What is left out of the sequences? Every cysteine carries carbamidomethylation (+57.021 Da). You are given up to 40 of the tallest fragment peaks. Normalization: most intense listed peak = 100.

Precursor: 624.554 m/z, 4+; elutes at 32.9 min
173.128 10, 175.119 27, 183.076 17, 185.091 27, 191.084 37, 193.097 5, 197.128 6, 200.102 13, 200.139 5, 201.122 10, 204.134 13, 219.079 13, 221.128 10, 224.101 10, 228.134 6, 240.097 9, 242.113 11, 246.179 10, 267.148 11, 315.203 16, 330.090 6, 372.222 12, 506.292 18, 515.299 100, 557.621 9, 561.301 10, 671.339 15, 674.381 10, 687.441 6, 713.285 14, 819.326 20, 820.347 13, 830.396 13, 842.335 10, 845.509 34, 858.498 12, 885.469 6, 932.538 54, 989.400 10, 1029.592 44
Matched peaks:
y4 561.301
y5 674.381
y7 858.498
b2 200.102
y11-H2O²⁺ 671.339
b2-NH3 183.076
b3-NH3 240.097
Candidate: AQGTETSGKEFDEEQALIREEK (60%)
Observed mass: 2494.187 Da

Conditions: Sample organism: Phaeodactylum tricornutum. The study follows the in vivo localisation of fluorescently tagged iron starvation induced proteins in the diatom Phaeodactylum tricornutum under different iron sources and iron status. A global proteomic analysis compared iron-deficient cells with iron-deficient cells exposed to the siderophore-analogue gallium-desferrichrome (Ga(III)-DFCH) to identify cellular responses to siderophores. Sample conditions: material: cells. The protease here was trypsin. Measurements were performed with Q Exactive Plus as the instrument.